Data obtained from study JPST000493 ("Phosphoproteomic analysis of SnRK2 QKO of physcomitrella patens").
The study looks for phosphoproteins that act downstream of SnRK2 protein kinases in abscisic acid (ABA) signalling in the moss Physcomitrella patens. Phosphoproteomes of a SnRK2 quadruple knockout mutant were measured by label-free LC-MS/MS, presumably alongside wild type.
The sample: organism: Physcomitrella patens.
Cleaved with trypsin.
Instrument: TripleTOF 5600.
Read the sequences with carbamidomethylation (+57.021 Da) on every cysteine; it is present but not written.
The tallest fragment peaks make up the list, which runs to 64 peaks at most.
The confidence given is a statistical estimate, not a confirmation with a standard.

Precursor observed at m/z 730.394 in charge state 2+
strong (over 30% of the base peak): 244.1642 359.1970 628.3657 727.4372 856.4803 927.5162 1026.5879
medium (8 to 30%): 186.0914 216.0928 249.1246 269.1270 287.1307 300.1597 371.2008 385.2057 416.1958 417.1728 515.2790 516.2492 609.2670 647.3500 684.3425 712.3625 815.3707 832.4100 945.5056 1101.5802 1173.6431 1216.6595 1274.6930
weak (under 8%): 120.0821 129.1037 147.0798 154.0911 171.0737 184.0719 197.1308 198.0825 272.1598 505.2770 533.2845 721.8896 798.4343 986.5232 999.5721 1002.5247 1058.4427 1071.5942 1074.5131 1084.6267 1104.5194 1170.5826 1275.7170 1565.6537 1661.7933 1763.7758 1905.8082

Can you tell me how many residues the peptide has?
The peptide has 14 residues.

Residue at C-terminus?
K (lysine).

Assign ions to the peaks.
244.1642,y2 +PK
359.1970,y3 +D
515.2790,y5 +GV
628.3657,y6 +I
727.4372,y7 +V
856.4803,y8 +E
927.5162,y9 +A
1026.5879,y10 +V
1173.6431,y11 +F
1274.6930,y12 +T
287.1307,b3 +ANT
832.4100,b8
945.5056,b9 +I
1002.5247,b10 +G
1101.5802,b11 +V
129.1037,y1-H2O
505.2770,y10-NH3^2
269.1270,b3-H2O
416.1958,b4-H2O
417.1728,b4-NH3
516.2492,b5-NH3
721.8896,precursor-NH3^2
249.1246,TF internal
385.2057,IGVD internal
120.0821,imm. F

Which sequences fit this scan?
- ANTFVAEVIGVDPK (prob. 99%)

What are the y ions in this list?
y2, y3, y5, y6, y7, y8, y9, y10, y11 and y12.

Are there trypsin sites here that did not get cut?
There are none.

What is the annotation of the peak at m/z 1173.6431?
mz=1173.6431; ion=y11; description=the last 11 residues (FVAEVIGVDPK), charge 1+